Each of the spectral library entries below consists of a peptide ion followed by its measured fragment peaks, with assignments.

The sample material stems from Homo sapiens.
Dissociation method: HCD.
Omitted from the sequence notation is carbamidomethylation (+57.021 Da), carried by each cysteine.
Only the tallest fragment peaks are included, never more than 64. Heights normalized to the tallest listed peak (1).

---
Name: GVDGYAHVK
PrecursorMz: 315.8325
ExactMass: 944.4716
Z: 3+
productMz: [129.103, 136.076, 454.279, 209.104, 193.098, 110.072, 246.182, 308.173, 157.098, 383.242, 337.686, 147.114, 145.062, 617.343, 237.136, 372.167, 674.363, 130.087, 290.114, 173.057, 127.051, 209.140, 284.011, 221.094, 395.200, 216.124, 516.227, 119.050, 544.221, 429.190, 336.121, 471.238, 181.110, 528.261, 356.676, 386.195, 192.078, 231.077, 436.269, 401.199, 166.062, 454.223, 419.245, 274.017, 684.351, 526.207]
rel: [1.00, 0.61, 0.31, 0.22, 0.17, 0.14, 0.14, 0.13, 0.12, 0.12, 0.11, 0.11, 0.10, 0.10, 0.09, 0.08, 0.08, 0.07, 0.06, 0.05, 0.05, 0.05, 0.05, 0.05, 0.04, 0.04, 0.03, 0.03, 0.03, 0.03, 0.03, 0.03, 0.02, 0.02, 0.02, 0.01, 0.01, 0.01, 0.01, 0.01, 0.01, 0.01, 0.01, 0.01, 0.01, 0.01]
ann: ["a2", "Imm-Y", "y4", "int AH", "int GY-CO", "Imm-H", "y2", "int AHV", "b2", "y3", "y6++", "y1", "int DG-CO", "y5", "int HV", "int YAH", "y6", "y1-NH3", null, "int DG", null, "int HV-CO", null, "int GY", "y7++", null, null, null, null, "int GYAH", "int DGY", "int YAHV", "int AH-CO", null, null, "y7-H2O++", null, null, "y4-H2O", null, null, null, null, null, null, null]
Confidence in the match: very strong